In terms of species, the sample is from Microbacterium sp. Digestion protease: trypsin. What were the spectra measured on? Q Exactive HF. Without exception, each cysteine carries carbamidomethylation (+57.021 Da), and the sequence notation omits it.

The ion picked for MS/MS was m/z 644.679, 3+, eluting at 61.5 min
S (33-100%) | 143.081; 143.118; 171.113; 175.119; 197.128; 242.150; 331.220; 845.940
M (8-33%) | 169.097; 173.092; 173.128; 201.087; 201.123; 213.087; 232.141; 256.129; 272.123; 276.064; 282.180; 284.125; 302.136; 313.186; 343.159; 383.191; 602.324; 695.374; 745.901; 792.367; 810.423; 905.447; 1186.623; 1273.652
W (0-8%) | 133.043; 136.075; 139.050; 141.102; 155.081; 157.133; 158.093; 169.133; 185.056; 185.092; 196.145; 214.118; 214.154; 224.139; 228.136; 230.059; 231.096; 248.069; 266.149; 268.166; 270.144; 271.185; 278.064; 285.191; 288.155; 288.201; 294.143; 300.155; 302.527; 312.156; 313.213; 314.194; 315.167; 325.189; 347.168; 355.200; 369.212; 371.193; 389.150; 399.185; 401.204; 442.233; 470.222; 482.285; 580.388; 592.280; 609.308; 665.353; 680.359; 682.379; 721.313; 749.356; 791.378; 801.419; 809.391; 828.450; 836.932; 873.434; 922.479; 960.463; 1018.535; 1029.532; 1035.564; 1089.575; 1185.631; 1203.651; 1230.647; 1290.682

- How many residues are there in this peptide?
  It has 18 residues.

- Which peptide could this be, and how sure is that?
  AAVAETVSPALLAEYDRR
Posterior probability: 99%

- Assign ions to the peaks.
  136.075 immonium Y, 141.102 int(PA-CO), 143.081 b2, 143.118 int(AV-CO), 158.093 y1-NH3, 169.097 int(PA), 171.113 int(AV), 173.092 int(AE-CO), 173.128 int(TV-CO), 175.119 y1, 185.092 int(SP), 201.087 int(AE), 201.123 int(TV), 213.087 int(ET-H2O), 214.154 a3, 224.139 b3-H2O, 231.096 int(ET), 242.150 b3, 256.129 int(SPA), 270.144 int(TVS-H2O), 282.180 int(PAL), 284.125 int(AET-H2O), 285.191 a4, 288.155 int(TVS), 300.155 int(VAE), 302.136 int(AET), 313.186 b4, 314.194 y2-NH3, 331.220 y2, 355.200 int(VSPA), 369.212 int(SPAL), 371.193 int(AVAE), 401.204 int(VAET), 442.233 b5, 592.280 y4-NH3, 602.324 y10++, 609.308 y4, 695.374 y12++, 745.901 y13++, 791.378 y6-H2O, 792.367 y6-NH3, 801.419 y14-H2O++, 809.391 y6, 810.423 y14++, 836.932 y15-H2O++, 845.940 y15++, 905.447 y7-NH3, 922.479 y7, 1018.535 y8-NH3, 1035.564 y8, 1089.575 y9-NH3, 1185.631 y10-H2O, 1186.623 y10-NH3, 1203.651 y10, 1273.652 y11-NH3, 1290.682 y11

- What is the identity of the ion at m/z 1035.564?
  The peak at m/z 1035.564 belongs to y8, i.e. the last 8 residues (LLAEYDRR), charge 1+.